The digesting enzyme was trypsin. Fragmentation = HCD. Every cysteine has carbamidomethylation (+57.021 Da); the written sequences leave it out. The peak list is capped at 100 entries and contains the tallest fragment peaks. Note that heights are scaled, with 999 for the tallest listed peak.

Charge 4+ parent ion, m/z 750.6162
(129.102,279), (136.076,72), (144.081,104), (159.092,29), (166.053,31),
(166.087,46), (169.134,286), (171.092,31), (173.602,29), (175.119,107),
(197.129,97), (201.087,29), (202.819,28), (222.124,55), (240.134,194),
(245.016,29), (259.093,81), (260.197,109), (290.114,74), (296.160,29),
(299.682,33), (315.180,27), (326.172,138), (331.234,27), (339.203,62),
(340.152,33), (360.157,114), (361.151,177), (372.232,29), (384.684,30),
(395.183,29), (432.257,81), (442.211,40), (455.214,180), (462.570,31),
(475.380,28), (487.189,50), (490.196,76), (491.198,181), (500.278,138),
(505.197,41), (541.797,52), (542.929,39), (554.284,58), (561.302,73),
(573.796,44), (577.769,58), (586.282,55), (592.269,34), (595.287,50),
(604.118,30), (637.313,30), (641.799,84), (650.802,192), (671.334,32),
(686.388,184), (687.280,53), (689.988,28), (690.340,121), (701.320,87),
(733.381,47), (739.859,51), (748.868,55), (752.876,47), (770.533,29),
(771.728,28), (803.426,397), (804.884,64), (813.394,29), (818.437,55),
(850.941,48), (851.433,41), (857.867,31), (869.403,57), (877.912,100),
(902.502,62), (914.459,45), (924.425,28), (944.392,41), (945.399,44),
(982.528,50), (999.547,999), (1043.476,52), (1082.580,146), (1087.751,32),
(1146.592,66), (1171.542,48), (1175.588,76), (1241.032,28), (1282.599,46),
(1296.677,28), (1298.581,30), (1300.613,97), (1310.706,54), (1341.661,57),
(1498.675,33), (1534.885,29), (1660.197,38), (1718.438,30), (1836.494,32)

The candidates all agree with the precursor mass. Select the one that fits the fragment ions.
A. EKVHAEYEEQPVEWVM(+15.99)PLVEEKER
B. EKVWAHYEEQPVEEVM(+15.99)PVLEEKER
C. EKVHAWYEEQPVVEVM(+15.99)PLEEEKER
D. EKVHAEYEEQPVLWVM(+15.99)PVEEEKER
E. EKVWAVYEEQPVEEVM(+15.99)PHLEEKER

Selected: B, EKVWAHYEEQPVEEVM(+15.99)PVLEEKER. Number of matched b and y ions: 10 for A, 17 for B, 10 for C, 4 for D and 5 for E.

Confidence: near certain
Ion assignments: imm. Y = 136.08, imm. W = 159.09, PV-CO internal = 169.13, y1 = 175.12, PV internal = 197.13, b2-H2O = 240.13, EE internal = 259.09, PVE internal = 326.17, b3-H2O = 339.20, WAH internal = 395.18, y3 = 432.26, PVEE internal = 455.21, y8++ = 500.28, EEVM(+15.99) internal = 505.20, y9-CH4SO++ = 541.80, PVEEV internal = 554.28, y4 = 561.30, y9++ = 573.80, b9-H2O++ = 577.77, b10-H2O++ = 641.80, b10++ = 650.80, y5 = 690.34, PVEEVM(+15.99) internal = 701.32, b6-H2O = 733.38, b12-H2O++ = 739.86, b12++ = 748.87, y6 = 803.43, b13-NH3++ = 804.88, b13++ = 813.39, b14-NH3++ = 869.40, b14++ = 877.91, y7 = 902.50, b7 = 914.46, y8-NH3 = 982.53, y8 = 999.55, b8 = 1043.48, y9-CH4SO = 1082.58, y9 = 1146.59, b10-H2O = 1282.60, b10 = 1300.61, y11-CH4SO = 1310.71